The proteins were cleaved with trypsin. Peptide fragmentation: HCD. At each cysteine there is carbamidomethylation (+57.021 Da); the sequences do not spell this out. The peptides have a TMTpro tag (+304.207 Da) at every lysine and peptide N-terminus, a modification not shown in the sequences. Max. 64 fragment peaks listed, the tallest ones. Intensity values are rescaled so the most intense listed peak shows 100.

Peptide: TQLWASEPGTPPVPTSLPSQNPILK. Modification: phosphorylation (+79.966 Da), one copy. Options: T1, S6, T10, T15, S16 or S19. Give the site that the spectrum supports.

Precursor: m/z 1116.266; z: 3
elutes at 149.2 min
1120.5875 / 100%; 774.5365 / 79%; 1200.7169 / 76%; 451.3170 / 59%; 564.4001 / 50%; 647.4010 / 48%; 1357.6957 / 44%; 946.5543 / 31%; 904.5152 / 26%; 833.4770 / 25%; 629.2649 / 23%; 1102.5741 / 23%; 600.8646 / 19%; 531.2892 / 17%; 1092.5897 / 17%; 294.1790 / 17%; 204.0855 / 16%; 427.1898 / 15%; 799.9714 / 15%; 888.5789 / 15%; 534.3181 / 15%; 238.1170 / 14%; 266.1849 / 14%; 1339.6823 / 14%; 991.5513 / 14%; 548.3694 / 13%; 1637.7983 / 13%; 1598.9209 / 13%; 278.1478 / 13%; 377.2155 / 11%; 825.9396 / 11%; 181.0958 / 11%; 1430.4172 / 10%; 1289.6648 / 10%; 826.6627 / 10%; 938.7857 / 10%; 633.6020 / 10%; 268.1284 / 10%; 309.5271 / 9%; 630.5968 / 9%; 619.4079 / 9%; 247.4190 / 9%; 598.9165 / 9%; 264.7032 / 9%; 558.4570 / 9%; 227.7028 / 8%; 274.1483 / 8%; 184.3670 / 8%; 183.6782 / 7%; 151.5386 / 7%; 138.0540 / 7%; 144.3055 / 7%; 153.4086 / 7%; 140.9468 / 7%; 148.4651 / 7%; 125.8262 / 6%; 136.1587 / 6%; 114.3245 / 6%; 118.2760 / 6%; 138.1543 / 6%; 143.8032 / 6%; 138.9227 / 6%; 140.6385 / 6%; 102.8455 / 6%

The site of modification is T10; the peptide is TQLWASEPGT(ph)PPVPTSLPSQNPILK. Supporting ion data: b6 at 991.5513 and b7 at 1120.5875. Fit: T10, not S6. y12++ at 799.9714, y15++ at 946.5543 and y12 at 1598.9209 will fit T10 but will not fit T15. What is seen for y12++ at 799.9714, y15++ at 946.5543 and y12 at 1598.9209 fits T10 and does not fit S16.

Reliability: high
Marked peaks: 451.32 y1, 564.40 y2, 774.54 y4, 888.58 y5, 1200.72 y8, 600.86 y8++, 1598.92 y12, 799.97 y12++, 946.55 y15++, 534.32 b2, 647.40 b3, 833.48 b4, 904.52 b5, 991.55 b6, 1120.59 b7, 1102.57 b7-H2O, 1357.70 b10-H3PO4, 619.41 a3, 1092.59 a7, 294.18 PPV internal, 427.19 PSQN internal, 629.26 PGT(ph)PPV internal